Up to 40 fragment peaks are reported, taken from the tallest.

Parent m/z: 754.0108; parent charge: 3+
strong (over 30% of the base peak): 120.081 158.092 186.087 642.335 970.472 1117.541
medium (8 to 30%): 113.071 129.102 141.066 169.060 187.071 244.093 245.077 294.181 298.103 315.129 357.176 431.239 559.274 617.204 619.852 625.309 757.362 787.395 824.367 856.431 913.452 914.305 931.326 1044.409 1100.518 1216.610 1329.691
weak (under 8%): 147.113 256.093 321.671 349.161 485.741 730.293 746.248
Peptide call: NAEDEEGGELVFGGVDPNHFK [99%]
Mods: none
Monoisotopic mass: 2259.0080 Da
Mass error: +1.1 ppm
Share of listed intensity explained: 90%
Stretches of unproven order: N1-A2, D4-E9, P17-N18
Assignments: [(120.081, "Imm-F"), (129.102, "y1-18"), (147.113, "y1"), (158.092, "a2"), (169.060, "b2-17"), (186.087, "b2"), (187.071, "EG internal"), (244.093, "EGG internal"), (245.077, "ED internal"), (294.181, "y2"), (298.103, "b3-17"), (315.129, "b3"), (321.671, "y5^2+"), (349.161, "PNH internal"), (357.176, "GGEL internal"), (431.239, "y3"), (485.741, "y9^2+"), (559.274, "y10^2+"), (625.309, "y5-17"), (642.335, "y5"), (757.362, "y6"), (856.431, "y7"), (913.452, "y8"), (914.305, "b9-17"), (931.326, "b9"), (970.472, "y9"), (1044.409, "b10"), (1100.518, "y10-17"), (1117.541, "y10"), (1216.610, "y11"), (1329.691, "y12")]

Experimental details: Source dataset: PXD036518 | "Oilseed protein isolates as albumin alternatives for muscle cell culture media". The sample: organism: Brassica napus; material: rapeseed protein isolate; extract: alkaline extraction, acid precipitation, soluble at pH 7.2, ultrafiltration 3 kDa. Protein digestion was performed with trypsin. The mass spectrometer used was Orbitrap Exploris 480, with HCD as the fragmentation method.